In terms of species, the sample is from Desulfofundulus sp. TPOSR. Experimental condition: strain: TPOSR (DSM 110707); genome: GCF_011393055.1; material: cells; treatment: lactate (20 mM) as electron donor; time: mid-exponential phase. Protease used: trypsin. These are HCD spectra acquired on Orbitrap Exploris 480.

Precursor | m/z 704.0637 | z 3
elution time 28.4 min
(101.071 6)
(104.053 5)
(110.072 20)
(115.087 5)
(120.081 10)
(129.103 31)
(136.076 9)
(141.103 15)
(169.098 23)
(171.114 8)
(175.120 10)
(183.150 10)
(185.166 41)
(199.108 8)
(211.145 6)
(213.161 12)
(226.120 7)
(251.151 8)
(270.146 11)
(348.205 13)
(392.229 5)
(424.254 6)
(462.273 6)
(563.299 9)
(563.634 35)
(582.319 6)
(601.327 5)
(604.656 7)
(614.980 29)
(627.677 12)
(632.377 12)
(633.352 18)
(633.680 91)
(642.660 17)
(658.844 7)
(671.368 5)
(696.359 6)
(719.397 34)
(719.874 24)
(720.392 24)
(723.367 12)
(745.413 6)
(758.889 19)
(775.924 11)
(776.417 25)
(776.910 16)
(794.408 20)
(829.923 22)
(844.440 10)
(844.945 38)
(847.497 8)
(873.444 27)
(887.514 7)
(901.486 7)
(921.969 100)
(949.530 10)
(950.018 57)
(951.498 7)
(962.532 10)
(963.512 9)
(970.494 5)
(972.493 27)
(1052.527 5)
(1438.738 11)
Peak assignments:
104.053,Imm-M
110.072,Imm-H
175.120,y1
185.166,a2
213.161,b2
424.254,y8(2+)
462.273,y4
632.377,y6
633.352,y18(3+)
719.397,y7
775.924,y15(2+)
844.440,y16(2+)
847.497,y8
949.530,y18(2+)
962.532,y9
Proposed peptide: VIPLHLGSMTVDKSGLTSVR - 0.90
Modifications: none
Error: +3.6 ppm
Share of listed intensity explained: 20%
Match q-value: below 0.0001
Protein match: MBL fold metallo-hydrolase (GFC01_00360, A0A6N7ILA2)
Precursor neutral mass: 2109.169 Da
Residues whose order the peaks leave open: V1-I2, P3-L4, L6-V11, G15-L16, T17-V19